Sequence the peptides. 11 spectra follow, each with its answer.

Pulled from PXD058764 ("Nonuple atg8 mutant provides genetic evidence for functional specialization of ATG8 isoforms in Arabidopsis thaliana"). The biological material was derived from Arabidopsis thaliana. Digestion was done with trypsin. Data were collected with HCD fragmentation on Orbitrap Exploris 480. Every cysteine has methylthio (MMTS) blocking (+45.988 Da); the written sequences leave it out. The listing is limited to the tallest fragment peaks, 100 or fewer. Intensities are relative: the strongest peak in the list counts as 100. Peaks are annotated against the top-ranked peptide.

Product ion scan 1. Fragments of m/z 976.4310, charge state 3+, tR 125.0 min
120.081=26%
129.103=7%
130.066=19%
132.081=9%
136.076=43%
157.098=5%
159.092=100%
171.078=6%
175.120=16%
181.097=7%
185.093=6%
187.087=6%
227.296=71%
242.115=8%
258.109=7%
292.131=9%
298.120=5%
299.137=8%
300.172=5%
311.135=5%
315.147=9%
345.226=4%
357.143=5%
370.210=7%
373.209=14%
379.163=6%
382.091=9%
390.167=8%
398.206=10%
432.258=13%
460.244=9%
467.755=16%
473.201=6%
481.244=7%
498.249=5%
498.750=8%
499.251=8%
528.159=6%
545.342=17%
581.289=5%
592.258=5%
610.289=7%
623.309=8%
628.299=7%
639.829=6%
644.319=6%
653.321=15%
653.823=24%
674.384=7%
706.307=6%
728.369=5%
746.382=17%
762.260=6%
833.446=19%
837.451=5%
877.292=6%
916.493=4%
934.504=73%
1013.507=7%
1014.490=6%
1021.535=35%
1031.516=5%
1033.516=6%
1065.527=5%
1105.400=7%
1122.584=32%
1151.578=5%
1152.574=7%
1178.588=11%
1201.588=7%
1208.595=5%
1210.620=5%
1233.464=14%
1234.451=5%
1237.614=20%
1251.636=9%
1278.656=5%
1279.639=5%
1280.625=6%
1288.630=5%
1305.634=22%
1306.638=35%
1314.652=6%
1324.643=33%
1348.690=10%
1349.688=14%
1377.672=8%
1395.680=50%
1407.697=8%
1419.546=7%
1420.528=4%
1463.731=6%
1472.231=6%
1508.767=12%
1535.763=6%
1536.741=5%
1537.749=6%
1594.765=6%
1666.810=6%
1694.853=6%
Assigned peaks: {"175.120": "y1 +R", "345.226": "y3 +AV", "432.258": "y4 +S", "545.342": "y5 +L", "674.384": "y6 +E", "837.451": "y7 +Y", "934.504": "y8 +P", "467.755": "y8 2+", "1021.535": "y9 +S", "1122.584": "y10 +T", "1237.614": "y11 +D", "1324.643": "y12 +S", "1395.680": "y13 +A", "1508.767": "y14 +L", "1694.853": "y15 +W", "528.159": "b4", "762.260": "b6 +SF", "877.292": "b7 +D", "1105.400": "b9 +VE", "1233.464": "b10 +Q", "1419.546": "b11 +W", "916.493": "y8-H2O", "1306.638": "y12-H2O", "653.823": "y12-H2O 2+", "1377.672": "y13-H2O", "382.091": "b3-H2O", "157.098": "internal SP-CO", "185.093": "internal SP", "258.109": "internal EQ", "292.131": "internal YQ", "300.172": "internal WL", "315.147": "internal QW", "379.163": "internal SYQ", "390.167": "internal PYE", "120.081": "immonium F", "136.076": "immonium Y", "159.092": "immonium W"}
Likeliest peptide: CSYQSFDVEQWLASDTSPYELSAVR, probability 0.99
Mods: only the fixed ones; Molecular formula: C128H187N31O44S2; Bonds covered: 18 of 24

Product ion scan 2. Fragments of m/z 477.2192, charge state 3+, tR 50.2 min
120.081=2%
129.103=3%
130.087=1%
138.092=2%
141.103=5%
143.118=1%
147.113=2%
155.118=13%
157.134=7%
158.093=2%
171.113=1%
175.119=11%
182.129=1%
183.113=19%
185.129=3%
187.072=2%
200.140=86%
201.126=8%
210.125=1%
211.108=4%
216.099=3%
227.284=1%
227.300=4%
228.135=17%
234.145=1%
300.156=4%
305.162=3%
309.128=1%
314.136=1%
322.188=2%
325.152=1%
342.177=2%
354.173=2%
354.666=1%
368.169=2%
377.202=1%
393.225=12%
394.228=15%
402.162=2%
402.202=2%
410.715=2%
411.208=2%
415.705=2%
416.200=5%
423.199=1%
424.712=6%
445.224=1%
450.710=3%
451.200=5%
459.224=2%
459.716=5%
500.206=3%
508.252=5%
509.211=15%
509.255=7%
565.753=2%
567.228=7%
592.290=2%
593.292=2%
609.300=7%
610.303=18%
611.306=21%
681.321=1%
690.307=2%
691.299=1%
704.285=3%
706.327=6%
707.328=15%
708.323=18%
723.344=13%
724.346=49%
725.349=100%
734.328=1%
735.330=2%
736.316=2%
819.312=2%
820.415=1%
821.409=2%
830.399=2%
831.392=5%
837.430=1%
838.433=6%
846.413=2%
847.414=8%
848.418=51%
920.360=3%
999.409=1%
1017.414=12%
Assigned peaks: {"147.113": "y1 +K", "234.145": "y2 +S", "567.228": "y5 +PSC", "704.285": "y6 +H", "819.312": "y7 +D", "920.360": "y8 +T", "1017.414": "y9 +P", "509.211": "y9 2+", "565.753": "y10 2+ +I", "185.129": "b2 +IA", "300.156": "b3 +D", "129.103": "y1-H2O", "130.087": "y1-NH3", "999.409": "y9-H2O", "500.206": "y9-H2O 2+", "157.134": "a2"}
Likeliest peptide: IADIPTDHPSCSK, probability 0.90
Mods: only the fixed ones; Molecular formula: C59H96N16O21S2; Bonds covered: 9 of 12

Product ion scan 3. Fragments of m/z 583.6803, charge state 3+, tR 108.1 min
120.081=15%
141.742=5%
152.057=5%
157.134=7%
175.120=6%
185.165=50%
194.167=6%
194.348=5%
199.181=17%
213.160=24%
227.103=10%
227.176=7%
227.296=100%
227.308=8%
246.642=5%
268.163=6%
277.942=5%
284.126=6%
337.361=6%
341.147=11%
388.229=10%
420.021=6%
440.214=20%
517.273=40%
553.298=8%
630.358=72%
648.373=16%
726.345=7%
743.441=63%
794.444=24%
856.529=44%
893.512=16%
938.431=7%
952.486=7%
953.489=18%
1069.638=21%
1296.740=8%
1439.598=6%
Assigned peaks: {"175.120": "y1 +R", "388.229": "y3 +NV", "517.273": "y4 +E", "630.358": "y5 +L", "743.441": "y6 +L", "856.529": "y7 +L", "1069.638": "y10 +GGV", "648.373": "y12 2+ +PE", "213.160": "b2 +LV", "794.444": "b9", "893.512": "b10 +V", "185.165": "a2", "199.181": "internal LL-CO", "227.103": "internal PE", "227.176": "internal LL", "284.126": "internal PEG", "341.147": "internal PEGG", "440.214": "internal PEGGV", "553.298": "internal PEGGVL"}
Likeliest peptide: LVAGLPEGGVLLLENVR, probability 0.99
Mods: none; Molecular formula: C79H137N21O23; Bonds covered: 10 of 16

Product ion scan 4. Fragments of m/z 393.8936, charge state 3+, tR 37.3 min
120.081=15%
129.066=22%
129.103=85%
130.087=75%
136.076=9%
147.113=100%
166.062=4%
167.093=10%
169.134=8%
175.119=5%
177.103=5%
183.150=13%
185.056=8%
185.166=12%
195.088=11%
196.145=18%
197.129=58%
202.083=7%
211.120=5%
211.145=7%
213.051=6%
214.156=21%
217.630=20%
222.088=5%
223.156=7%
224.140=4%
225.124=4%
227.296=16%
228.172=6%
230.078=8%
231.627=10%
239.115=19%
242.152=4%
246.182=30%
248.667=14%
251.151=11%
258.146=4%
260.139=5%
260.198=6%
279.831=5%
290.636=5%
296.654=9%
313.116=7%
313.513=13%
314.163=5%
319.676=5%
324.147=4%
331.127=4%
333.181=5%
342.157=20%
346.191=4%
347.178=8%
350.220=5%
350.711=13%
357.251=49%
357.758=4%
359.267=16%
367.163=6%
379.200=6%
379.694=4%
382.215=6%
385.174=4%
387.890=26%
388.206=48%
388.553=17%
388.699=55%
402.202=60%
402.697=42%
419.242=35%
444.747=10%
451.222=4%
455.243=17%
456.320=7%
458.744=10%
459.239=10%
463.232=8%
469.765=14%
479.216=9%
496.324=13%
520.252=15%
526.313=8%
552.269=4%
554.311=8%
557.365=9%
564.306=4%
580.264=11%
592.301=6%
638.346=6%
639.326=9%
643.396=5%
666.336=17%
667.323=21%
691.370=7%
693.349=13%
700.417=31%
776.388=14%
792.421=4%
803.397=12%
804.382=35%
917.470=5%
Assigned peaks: {"147.113": "y1 +K", "246.182": "y2 +V", "359.267": "y3 +L", "496.324": "y4 +H", "248.667": "y4 2+", "643.396": "y5 +F", "700.417": "y6 +G", "350.711": "y6 2+", "419.242": "y7 2+ +H", "279.831": "y7 3+", "469.765": "y8 2+ +T", "313.513": "y8 3+", "526.313": "y9 2+ +I", "242.152": "b2 +QI", "129.103": "y1-H2O", "130.087": "y1-NH3", "228.172": "y2-H2O", "224.140": "b2-H2O", "225.124": "b2-NH3", "463.232": "b4-NH3", "231.627": "b4-H2O 2+", "520.252": "b5-NH3", "260.139": "b5-H2O 2+", "666.336": "b6-H2O", "667.323": "b6-NH3", "803.397": "b7-H2O", "804.382": "b7-NH3", "402.202": "b7-H2O 2+", "402.697": "b7-NH3 2+", "917.470": "b8-NH3", "458.744": "b8-H2O 2+", "459.239": "b8-NH3 2+", "214.156": "a2", "387.890": "precursor-H2O 3+", "167.093": "internal HG-CO", "195.088": "internal HG", "211.120": "internal TH-CO", "223.156": "internal HL-CO", "239.115": "internal TH", "251.151": "internal HL", "342.157": "internal HGF", "350.220": "internal HLV", "455.243": "internal GFHL", "479.216": "internal HGFH", "120.081": "immonium F"}
Likeliest peptide: QITHGFHLVK, probability 0.99
Mods: none; Molecular formula: C55H86N16O13; Bonds covered: 9 of 9

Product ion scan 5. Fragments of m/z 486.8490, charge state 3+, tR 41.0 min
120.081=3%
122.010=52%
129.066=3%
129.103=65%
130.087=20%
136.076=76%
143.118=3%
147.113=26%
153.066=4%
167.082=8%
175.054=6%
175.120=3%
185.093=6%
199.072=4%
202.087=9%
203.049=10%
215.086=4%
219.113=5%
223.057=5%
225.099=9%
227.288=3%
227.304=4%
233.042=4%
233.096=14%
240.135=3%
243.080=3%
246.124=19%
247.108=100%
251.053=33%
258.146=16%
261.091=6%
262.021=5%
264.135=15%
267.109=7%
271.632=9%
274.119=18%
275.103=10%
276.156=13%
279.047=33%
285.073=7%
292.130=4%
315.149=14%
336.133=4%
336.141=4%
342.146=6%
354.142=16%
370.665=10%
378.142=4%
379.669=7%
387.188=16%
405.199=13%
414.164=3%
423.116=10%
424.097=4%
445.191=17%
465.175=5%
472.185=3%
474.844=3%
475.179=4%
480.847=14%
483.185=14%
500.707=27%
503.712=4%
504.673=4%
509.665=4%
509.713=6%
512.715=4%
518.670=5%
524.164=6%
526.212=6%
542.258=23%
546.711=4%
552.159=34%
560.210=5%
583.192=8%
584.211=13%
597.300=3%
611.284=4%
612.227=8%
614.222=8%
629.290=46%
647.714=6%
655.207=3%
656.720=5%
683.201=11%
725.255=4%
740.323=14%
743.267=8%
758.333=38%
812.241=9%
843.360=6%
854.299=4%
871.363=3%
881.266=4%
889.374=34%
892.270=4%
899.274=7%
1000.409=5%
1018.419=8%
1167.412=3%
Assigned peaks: {"147.113": "y1 +K", "276.156": "y2 +E", "405.199": "y3 +E", "542.258": "y4 +H", "271.632": "y4 2+", "629.290": "y5 +S", "315.149": "y5 2+", "758.333": "y6 +E", "379.669": "y6 2+", "889.374": "y7 +M", "445.191": "y7 2+", "1018.419": "y8 +E", "509.713": "y8 2+", "1167.412": "y9 +C", "584.211": "y9 2+", "292.130": "b2 +QY", "656.720": "b10 2+", "129.103": "y1-H2O", "130.087": "y1-NH3", "258.146": "y2-H2O", "387.188": "y3-H2O", "611.284": "y5-H2O", "740.323": "y6-H2O", "370.665": "y6-H2O 2+", "871.363": "y7-H2O", "1000.409": "y8-H2O", "500.707": "y8-H2O 2+", "274.119": "b2-H2O", "275.103": "b2-NH3", "423.116": "b3-H2O", "424.097": "b3-NH3", "552.159": "b4-H2O", "683.201": "b5-H2O", "812.241": "b6-H2O", "899.274": "b7-H2O", "518.670": "b8-H2O 2+", "583.192": "b9-H2O 2+", "647.714": "b10-H2O 2+", "264.135": "a2", "480.847": "precursor-H2O 3+", "225.099": "internal SH", "233.096": "internal EM-CO", "243.080": "internal EM-H2O", "251.053": "internal CE-CO", "261.091": "internal EM", "267.109": "internal HE", "279.047": "internal CE", "336.133": "internal ESH-H2O", "354.142": "internal ESH", "483.185": "internal ESHE", "136.076": "immonium Y"}
Likeliest peptide: QYCEMESHEEK, probability 0.99
Mods: only the fixed ones; Molecular formula: C58H87N15O23S3; Bonds covered: 9 of 10

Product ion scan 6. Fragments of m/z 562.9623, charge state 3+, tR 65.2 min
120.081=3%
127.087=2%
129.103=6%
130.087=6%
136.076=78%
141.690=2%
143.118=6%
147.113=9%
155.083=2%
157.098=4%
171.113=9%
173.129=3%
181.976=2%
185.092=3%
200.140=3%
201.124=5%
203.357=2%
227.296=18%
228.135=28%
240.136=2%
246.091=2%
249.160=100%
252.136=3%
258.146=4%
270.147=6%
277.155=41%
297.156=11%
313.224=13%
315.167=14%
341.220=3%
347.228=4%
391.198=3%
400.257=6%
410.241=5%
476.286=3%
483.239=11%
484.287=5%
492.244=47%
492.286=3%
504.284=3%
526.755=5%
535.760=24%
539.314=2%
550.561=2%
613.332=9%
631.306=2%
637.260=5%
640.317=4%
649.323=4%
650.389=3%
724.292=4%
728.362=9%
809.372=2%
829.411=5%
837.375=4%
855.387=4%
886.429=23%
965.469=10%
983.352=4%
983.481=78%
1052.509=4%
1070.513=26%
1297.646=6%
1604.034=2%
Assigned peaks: {"147.113": "y1 +K", "347.228": "y3 +SL", "484.287": "y4 +H", "613.332": "y5 +E", "728.362": "y6 +D", "829.411": "y7 +T", "886.429": "y8 +G", "983.481": "y9 +P", "492.244": "y9 2+", "1070.513": "y10 +S", "535.760": "y10 2+", "1297.646": "y13 +GGL", "649.323": "y13 2+", "277.155": "b2 +LY", "504.284": "b5 +IGG", "129.103": "y1-H2O", "130.087": "y1-NH3", "965.469": "y9-H2O", "483.239": "y9-H2O 2+", "1052.509": "y10-H2O", "526.755": "y10-H2O 2+", "640.317": "y13-H2O 2+", "249.160": "a2", "476.286": "a5", "127.087": "internal PG-CO", "143.118": "internal IG-CO", "155.083": "internal PG", "157.098": "internal SP-CO", "171.113": "internal IG", "173.129": "internal LS-CO", "185.092": "internal SP", "201.124": "internal LS", "228.135": "internal IGG", "240.136": "internal GLS-H2O", "258.146": "internal GLS", "315.167": "internal GGLS", "341.220": "internal IGGL", "391.198": "internal YIGG", "637.260": "internal PGTDEH", "136.076": "immonium Y"}
Likeliest peptide: LYIGGLSPGTDEHSLK, probability 0.99
Mods: none; Molecular formula: C75H119N19O25; Bonds covered: 12 of 15; Protein: Small ribosomal subunit protein uS19m (RPS19, P39697); Location: 33-48; Organism: Arabidopsis thaliana

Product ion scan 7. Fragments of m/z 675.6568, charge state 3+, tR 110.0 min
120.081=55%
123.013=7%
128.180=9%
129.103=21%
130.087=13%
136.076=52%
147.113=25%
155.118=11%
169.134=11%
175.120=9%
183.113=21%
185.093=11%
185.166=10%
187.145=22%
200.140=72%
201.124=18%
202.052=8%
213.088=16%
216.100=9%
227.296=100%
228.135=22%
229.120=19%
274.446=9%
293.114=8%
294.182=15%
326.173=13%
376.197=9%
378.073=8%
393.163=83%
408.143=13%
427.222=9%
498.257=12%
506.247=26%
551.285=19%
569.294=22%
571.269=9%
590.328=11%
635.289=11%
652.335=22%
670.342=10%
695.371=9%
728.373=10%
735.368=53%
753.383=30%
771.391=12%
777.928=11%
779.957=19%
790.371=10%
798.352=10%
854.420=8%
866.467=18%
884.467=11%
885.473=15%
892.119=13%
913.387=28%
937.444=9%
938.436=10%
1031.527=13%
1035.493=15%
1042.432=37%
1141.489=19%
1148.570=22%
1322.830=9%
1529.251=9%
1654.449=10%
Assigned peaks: {"147.113": "y1 +K", "393.163": "y3 +PC", "506.247": "y4 +L", "635.289": "y5 +E", "798.352": "y6 +Y", "913.387": "y7 +D", "1042.432": "y8 +E", "1141.489": "y9 +V", "427.222": "b4", "498.257": "b5 +A", "569.294": "b6 +A", "670.342": "b7 +T", "771.391": "b8 +T", "884.467": "b9 +I", "129.103": "y1-H2O", "130.087": "y1-NH3", "551.285": "b6-H2O", "652.335": "b7-H2O", "753.383": "b8-H2O", "866.467": "b9-H2O", "326.173": "internal PVE", "408.143": "internal EDY", "136.076": "immonium Y"}
Likeliest peptide: TPVEAATTIVEDYELPCK, probability 0.95; alternatively TVPEAATTIVEDYELPCK, probability 0.05
Mods: only the fixed ones; Molecular formula: C88H141N19O31S2; Bonds covered: 13 of 17

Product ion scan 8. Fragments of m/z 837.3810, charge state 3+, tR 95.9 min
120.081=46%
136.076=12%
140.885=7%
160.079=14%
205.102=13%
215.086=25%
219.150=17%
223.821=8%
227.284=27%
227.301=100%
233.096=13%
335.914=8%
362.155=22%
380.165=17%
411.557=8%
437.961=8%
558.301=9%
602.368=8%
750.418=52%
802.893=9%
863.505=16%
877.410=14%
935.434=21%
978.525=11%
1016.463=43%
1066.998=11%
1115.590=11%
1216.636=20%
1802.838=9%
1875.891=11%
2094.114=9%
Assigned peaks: {"750.418": "y6", "863.505": "y7 +I", "978.525": "y8 +D", "1115.590": "y9 +H", "558.301": "y9 2+", "1216.636": "y10 +T", "877.410": "y15 2+", "1016.463": "y17 2+ +YD", "233.096": "b2 +MT", "380.165": "b3 +F", "802.893": "y14-H2O 2+", "215.086": "b2-H2O", "362.155": "b3-H2O", "205.102": "a2", "120.081": "immonium F", "136.076": "immonium Y"}
Likeliest peptide: MTFVYDMEGGYTHDIPTTLYR, probability 0.90
Mods: none; Molecular formula: C113H164N26O35S2; Bonds covered: 9 of 20

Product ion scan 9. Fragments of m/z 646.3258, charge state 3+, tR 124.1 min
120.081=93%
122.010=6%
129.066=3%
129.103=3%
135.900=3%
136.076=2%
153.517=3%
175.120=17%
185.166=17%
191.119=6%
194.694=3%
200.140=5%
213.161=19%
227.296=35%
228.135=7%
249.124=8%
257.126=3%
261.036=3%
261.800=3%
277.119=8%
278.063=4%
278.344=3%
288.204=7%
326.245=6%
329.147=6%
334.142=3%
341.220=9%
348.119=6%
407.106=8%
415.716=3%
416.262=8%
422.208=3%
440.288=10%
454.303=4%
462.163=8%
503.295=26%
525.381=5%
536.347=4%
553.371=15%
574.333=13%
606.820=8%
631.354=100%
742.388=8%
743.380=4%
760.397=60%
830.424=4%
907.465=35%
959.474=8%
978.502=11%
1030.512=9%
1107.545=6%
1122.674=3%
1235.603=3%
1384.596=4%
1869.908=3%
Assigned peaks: {"175.120": "y1 +R", "288.204": "y2 +L", "416.262": "y3 +Q", "503.295": "y4 +S", "574.333": "y5 +A", "631.354": "y6 +G", "760.397": "y7 +E", "907.465": "y8 +F", "978.502": "y9 +A", "1107.545": "y10 +E", "1235.603": "y11 +Q", "1384.596": "y12 +C", "213.161": "b2 +VL", "326.245": "b3 +L", "440.288": "b4 +N", "553.371": "b5 +I", "830.424": "b7 +CQ", "959.474": "b8 +E", "1030.512": "b9 +A", "742.388": "y7-H2O", "536.347": "b5-NH3", "185.166": "a2", "525.381": "a5", "129.066": "internal GA", "200.140": "internal LN-CO", "228.135": "internal LN", "249.124": "internal FE-CO", "277.119": "internal FE", "278.063": "internal CQ", "329.147": "internal QEA", "334.142": "internal FEG", "341.220": "internal LLN", "407.106": "internal CQE", "454.303": "internal LLNI", "120.081": "immonium F"}
Likeliest peptide: VLLNICQEAFEGASQLR, probability 0.99
Mods: only the fixed ones; Molecular formula: C83H137N23O26S2; Bonds covered: 15 of 16

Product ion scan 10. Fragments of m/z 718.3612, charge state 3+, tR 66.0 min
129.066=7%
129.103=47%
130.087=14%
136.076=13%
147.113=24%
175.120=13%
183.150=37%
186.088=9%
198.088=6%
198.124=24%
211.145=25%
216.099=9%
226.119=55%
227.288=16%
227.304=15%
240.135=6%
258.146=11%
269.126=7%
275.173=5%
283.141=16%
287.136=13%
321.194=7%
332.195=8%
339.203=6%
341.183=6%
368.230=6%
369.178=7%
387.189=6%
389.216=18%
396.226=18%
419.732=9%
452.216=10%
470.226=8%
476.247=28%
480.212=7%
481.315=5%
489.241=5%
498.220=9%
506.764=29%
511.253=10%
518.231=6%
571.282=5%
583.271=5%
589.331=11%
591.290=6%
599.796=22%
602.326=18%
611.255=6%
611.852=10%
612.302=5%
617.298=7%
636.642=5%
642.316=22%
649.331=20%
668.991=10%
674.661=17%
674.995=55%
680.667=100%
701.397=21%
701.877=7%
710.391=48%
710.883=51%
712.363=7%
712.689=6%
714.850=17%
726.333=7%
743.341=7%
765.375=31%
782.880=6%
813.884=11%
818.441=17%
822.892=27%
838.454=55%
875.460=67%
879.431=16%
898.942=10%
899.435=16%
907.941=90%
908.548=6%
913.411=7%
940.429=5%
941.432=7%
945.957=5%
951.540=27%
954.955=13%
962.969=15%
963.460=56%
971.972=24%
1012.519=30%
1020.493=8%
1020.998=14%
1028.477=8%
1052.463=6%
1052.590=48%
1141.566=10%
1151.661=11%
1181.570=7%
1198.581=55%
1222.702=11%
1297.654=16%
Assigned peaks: {"147.113": "y1 +K", "275.173": "y2 +Q", "332.195": "y3 +G", "389.216": "y4 +G", "476.247": "y5 +S", "589.331": "y6 +L", "818.441": "y8 +TQ", "875.460": "y9 +G", "506.764": "y10 2+ +H", "571.282": "y11 2+ +E", "1198.581": "y12 +G", "599.796": "y12 2+", "1297.654": "y13 +V", "649.331": "y13 2+", "714.850": "y14 2+ +M", "765.375": "y15 2+ +T", "822.892": "y16 2+ +D", "879.431": "y17 2+ +L", "907.941": "y18 2+ +G", "971.972": "y19 2+ +Q", "1020.493": "y20 2+ +P", "680.667": "y20 3+", "211.145": "b2 +LP", "339.203": "b3 +Q", "396.226": "b4 +G", "1012.519": "b10", "1141.566": "b11 +E", "782.880": "b15 2+", "129.103": "y1-H2O", "130.087": "y1-NH3", "258.146": "y2-NH3", "813.884": "y16-H2O 2+", "898.942": "y18-H2O 2+", "899.435": "y18-NH3 2+", "962.969": "y19-H2O 2+", "963.460": "y19-NH3 2+", "321.194": "b3-H2O", "183.150": "a2", "368.230": "a4", "712.363": "precursor-H2O 3+", "712.689": "precursor-NH3 3+", "186.088": "internal QG", "198.124": "internal PQ-CO", "226.119": "internal PQ", "269.126": "internal GTQ-H2O", "283.141": "internal PQG", "287.136": "internal GTQ", "387.189": "internal GLDT", "511.253": "internal PQGLD", "612.302": "internal PQGLDT", "1020.998": "y20 2+ isotope"}
Likeliest peptide: LPQGLDTMVGEHGTQLSGGQK, probability 0.99
Mods: none; Molecular formula: C90H149N27O32S; Bonds covered: 19 of 20

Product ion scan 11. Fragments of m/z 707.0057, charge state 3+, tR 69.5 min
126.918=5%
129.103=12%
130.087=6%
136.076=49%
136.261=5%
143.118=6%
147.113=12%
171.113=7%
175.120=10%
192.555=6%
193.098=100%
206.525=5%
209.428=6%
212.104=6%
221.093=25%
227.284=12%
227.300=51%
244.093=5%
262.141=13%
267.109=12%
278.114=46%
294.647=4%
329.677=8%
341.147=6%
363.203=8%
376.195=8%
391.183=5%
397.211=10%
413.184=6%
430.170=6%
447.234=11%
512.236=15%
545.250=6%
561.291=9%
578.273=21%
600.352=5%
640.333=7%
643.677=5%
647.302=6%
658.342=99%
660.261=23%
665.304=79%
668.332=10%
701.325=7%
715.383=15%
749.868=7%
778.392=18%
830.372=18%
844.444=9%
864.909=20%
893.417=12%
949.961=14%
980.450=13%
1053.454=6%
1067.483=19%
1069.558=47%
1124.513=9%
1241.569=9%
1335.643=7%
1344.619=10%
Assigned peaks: {"147.113": "y1 +K", "262.141": "y2 +D", "391.183": "y3 +E", "561.291": "y5 +GL", "658.342": "y6 +P", "329.677": "y6 2+", "844.444": "y8 +SV", "1069.558": "y10 +PQ", "1335.643": "y12 +HE", "668.332": "y12 2+", "749.868": "y13 2+ +Y", "949.961": "y17 2+", "221.093": "b2 +GY", "278.114": "b3 +G", "864.909": "b16 2+", "129.103": "y1-H2O", "130.087": "y1-NH3", "640.333": "y6-H2O", "193.098": "a2", "701.325": "precursor-NH3 3+", "143.118": "internal GL-CO", "171.113": "internal GL", "267.109": "internal HE", "397.211": "internal PGLE", "430.170": "internal EYH", "512.236": "internal PGLED", "136.076": "immonium Y"}
Likeliest peptide: GYGLTEYHEPQSVPGLEDK, probability 0.99
Mods: none; Molecular formula: C94H139N23O33; Bonds covered: 11 of 18